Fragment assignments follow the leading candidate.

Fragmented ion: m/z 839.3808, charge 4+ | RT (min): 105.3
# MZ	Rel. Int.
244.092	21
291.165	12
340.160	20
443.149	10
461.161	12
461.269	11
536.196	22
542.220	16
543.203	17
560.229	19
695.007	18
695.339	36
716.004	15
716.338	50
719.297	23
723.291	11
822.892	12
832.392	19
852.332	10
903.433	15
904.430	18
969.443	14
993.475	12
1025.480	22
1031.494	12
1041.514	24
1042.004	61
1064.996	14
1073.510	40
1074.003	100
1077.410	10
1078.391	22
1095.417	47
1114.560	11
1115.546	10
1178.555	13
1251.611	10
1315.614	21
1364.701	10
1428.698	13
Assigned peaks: y3 +GSK 291.165; y5 +GL 461.269; y7 +SM[Oxidation] 695.339; y8 +H 832.392; y9 +A 903.433; y10 +Q 1031.494; y11 +F 1178.555; y12 +H 1315.614; y13 +L 1428.698; y15++ +TN[Deamidated] 822.892; y16++ +Y 904.430; y19++ +GGQ 1025.480; y20++ +P 1074.003; y20+++ 716.338; b5 461.161; b6 +V 560.229; b7 +Y 723.291; b8 +E 852.332; b10 +NE 1095.417; y11-CH4SO 1114.560; y12-CH4SO 1251.611; y13-CH4SO 1364.701; y19-CH4SO++ 993.475; y20-CH4SO++ 1042.004; y20-H2O++ 1064.996; b5-H2O 443.149; b6-H2O 542.220; b6-NH3 543.203; b10-H2O 1077.410; b10-NH3 1078.391; int EN 244.092; int PGGQ 340.160; int YENE 536.196
Candidate: SGNSDVYENEIPGGQYTN[Deamidated]LHFQAHSM[Oxidation]GLGSK
Estimated probability: 0.90
Elemental formula: C143H212N40O52S
Calculated monoisotopic mass: 3353.4895 Da
Precursor mass error: +1.4 ppm
Cleavages seen: 18 of 30
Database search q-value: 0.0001

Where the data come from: The sample was sourced from Mus musculus. Experimental condition: treatment: proximity labeling with Lamp1 bait. The protease here was trypsin. Spectra from Q Exactive, fragmentation method HCD.